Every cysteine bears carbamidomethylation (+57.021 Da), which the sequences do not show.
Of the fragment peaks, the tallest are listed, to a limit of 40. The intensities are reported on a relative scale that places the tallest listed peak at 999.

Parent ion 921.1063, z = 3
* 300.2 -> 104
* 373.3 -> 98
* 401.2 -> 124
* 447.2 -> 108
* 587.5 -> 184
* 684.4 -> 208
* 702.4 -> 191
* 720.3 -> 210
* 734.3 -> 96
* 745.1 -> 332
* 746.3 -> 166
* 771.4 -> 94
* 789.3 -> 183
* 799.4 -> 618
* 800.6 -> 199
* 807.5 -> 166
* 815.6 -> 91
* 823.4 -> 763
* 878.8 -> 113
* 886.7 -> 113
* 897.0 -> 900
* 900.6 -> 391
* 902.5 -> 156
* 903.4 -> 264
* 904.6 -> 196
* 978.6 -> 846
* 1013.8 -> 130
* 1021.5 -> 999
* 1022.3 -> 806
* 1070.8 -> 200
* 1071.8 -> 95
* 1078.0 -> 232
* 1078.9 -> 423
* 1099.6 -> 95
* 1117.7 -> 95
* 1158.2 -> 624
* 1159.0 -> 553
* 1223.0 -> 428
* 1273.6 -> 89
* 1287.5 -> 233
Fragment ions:
- 1099.6: y9+
- 745.1: y12++ +EME
- 300.2: b2+ +IW
- 587.5: b5+ +STV
- 900.6: b8+ +PTD
- 1273.6: b11+ +EED
- 1117.7: b19++
- 684.4: b6+ or y5+
Interpretation: IWSTVPTDEEDEMEEATNRPRKK (prob. 0.90)
Molecular formula: C116H185N33O43S
Calculated monoisotopic mass: 2760.3025 Da
Mass error: -2.0 ppm
Explained intensity: 13%
Bond coverage: 6 of 22
Observed mass: 2760.297 Da
Stretches of unproven order: I1-W2, S3-V5, P6-D8, E9-D11, E12-E14, E15-R19, P20-K23

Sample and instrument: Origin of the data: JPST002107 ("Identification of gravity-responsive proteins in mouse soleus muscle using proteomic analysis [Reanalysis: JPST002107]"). Sample organism: Mus musculus. Soleus muscle proteins, apparently split into soluble and insoluble fractions, tryptic digestion, LC-MS/MS data-dependent acquisition on LTQ Orbitrap Elite; Mascot search against UniProt, 1% FDR; label-free quantification in Progenesis. Experimental condition: strain: C57BL/6J; material: soleus muscle; treatment: spaceflight. The peptides result from digestion with trypsin. Measurements were performed with LTQ Orbitrap Elite as the instrument. Fragment masses are of low resolution, good to about 0.5 m/z.